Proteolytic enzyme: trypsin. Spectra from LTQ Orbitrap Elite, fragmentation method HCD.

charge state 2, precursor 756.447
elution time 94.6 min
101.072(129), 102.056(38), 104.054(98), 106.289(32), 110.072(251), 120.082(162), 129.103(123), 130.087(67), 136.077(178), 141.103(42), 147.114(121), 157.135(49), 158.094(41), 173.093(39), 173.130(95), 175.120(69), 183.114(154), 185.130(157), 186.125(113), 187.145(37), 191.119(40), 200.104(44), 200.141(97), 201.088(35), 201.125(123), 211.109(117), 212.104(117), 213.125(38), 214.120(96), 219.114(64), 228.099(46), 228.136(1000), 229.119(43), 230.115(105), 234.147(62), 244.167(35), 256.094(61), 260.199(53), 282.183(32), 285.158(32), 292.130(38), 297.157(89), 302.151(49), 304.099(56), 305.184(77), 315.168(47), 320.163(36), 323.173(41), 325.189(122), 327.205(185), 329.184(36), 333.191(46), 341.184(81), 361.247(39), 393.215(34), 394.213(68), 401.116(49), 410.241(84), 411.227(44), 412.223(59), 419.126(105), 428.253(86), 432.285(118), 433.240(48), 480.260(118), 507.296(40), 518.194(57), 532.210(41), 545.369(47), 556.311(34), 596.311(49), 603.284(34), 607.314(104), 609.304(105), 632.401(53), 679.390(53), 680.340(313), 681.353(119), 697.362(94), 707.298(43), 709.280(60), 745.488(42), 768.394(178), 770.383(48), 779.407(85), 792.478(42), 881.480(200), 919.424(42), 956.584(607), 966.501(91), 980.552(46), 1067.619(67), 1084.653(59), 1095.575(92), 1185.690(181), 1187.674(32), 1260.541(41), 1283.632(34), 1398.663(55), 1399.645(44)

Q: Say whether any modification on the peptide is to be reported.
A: None to report.

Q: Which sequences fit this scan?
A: {"INVTQPNLSIATIK": "99%"}

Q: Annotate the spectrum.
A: Imm-Q 101.072 | y1-H2O 129.103 | y1-NH3 130.087 | y1 147.114 | a2 200.141 | b2-NH3 211.109 | b2 228.136 | y2 260.199 | int. NVT-H2O 297.157 | int. NVT 315.168 | int. PNL 325.189 | b3 327.205 | int. VTQ 329.184 | y3 361.247 | b4-H2O 410.241 | b4-NH3 411.227 | int. PNLS 412.223 | b4 428.253 | y4 432.285 | y5 545.369 | b5 556.311 | y6 632.401 | y7 745.488 | y9 956.584 | y10-NH3 1067.619 | y10 1084.653 | y11 1185.690

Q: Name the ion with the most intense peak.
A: m/z 228.136: b2, the first 2 residues (IN), charge 1+.

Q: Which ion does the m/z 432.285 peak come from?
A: At m/z 432.285: y4, corresponding to the last 4 residues (ATIK), charge 1+.

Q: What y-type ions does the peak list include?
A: y1, y2, y3, y4, y5, y6, y7, y9, y10 and y11.

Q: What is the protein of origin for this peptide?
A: Ist2p (IST2, A0A1D8PE41), residues 145 to 158.